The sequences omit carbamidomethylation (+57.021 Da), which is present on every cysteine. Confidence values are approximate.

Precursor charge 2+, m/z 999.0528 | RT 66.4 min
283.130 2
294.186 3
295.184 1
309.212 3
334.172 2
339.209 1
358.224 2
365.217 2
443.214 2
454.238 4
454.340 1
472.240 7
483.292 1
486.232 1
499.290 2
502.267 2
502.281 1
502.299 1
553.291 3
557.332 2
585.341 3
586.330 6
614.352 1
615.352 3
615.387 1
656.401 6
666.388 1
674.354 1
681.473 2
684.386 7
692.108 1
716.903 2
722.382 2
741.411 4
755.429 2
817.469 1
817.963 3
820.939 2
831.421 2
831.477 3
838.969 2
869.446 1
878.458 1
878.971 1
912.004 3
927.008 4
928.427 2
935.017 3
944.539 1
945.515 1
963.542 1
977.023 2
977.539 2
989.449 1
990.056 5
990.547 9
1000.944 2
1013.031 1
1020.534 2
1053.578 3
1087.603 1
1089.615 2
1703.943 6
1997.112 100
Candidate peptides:
- KIDDLVGGLAALSELHAFK (prob. 99%)
Modifications: none; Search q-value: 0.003; Neutral mass: 1996.091 Da; Termini: one end was not made by the enzyme; Order taken from the database: L5-V6, G8-A11, S13-E14, F18-K19
Fragment assignments: 990.547 = prec-NH3^2; 684.386 = b6; 472.240 = b4; 1703.943 = b17; 990.056 = prec-H2O^2; 454.238 = b4-H2O; 741.411 = b7; 294.186 = y2; 935.017 = y18^2; 615.352 = y5; 1053.578 = b11; 820.939 = y16^2; 365.217 = y3; 443.214 = internal DDLV; 831.421 = y7; 869.446 = y17-H2O^2; 944.539 = y8; 339.209 = b3-H2O; 878.458 = y17^2; 502.281 = y4; 666.388 = b6-H2O

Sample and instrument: Recorded for this sample: extract: PBS wash with protease inhibitors. Digestion: trypsin. For these measurements the instrument was timsTOF Pro.